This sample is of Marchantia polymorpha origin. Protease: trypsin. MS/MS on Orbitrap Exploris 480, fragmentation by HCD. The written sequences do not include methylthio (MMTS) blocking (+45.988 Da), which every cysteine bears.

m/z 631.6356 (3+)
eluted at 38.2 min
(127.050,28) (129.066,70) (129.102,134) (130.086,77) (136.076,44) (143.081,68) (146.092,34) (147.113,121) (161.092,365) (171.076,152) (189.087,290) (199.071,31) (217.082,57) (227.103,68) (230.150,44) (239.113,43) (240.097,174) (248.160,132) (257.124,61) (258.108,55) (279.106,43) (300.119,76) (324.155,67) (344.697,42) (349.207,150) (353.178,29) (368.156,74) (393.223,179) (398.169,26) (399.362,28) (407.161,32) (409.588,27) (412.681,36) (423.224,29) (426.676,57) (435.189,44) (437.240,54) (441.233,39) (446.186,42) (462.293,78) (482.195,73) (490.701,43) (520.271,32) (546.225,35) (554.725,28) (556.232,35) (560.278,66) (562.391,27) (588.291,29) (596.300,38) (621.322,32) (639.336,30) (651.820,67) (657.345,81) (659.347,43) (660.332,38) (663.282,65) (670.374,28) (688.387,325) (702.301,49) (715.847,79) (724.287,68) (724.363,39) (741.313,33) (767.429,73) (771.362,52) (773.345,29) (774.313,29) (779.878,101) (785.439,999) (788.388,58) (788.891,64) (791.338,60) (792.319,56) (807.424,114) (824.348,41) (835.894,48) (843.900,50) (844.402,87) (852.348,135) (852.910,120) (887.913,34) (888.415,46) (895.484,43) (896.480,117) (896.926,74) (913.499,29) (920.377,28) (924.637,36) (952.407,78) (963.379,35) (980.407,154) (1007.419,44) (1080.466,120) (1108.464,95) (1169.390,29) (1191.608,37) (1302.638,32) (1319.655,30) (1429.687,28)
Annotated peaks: no ion series assigned
Suggested sequence: not identified
Observed mass: 1891.885 Da